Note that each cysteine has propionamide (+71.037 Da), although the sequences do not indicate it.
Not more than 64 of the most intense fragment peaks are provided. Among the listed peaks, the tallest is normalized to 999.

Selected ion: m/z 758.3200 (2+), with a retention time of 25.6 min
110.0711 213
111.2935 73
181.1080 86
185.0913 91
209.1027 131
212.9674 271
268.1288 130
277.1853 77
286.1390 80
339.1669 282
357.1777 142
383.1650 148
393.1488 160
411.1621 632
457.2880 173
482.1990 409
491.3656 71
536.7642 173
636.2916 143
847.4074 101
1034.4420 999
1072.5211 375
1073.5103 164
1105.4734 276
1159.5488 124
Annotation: 110.0711 is imm H, 181.1080 is int. HA-CO, 209.1027 is int. HA, 383.1650 is b8++, 393.1488 is b4-H2O+, 411.1621 is b4+, 482.1990 is b5+, 636.2916 is y4+, 1034.4420 is y8+, 1105.4734 is y9+
Peptide call: (ac)-SGSHAPEGDCCLR 90%
PTMs: acetylation on the N-terminus; Elemental formula: C59H94N20O23S2; Monoisotopic mass: 1514.6242 Da; Explained intensity: 58%; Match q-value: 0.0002; From protein: Methylthioribulose-1-phosphate dehydratase (APIP, Q0VCJ2); Position in protein: 2-14; Organism: Bos taurus; Neutral mass: 1514.625 Da; Residues whose order the peaks leave open: S1-H4, P6-G8, C10-R13

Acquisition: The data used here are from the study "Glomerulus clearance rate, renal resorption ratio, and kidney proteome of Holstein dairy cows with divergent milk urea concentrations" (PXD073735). The origin of the sample is Bos taurus. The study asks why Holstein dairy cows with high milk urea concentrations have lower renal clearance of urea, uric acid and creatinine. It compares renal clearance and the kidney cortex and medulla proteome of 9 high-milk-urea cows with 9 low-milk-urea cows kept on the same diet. Experimental condition: strain: German Holstein; material: kidney cortex and medulla; medium: total mixed ration, 15% crude protein. Protease used: trypsin. These spectra were measured on Q Exactive HF.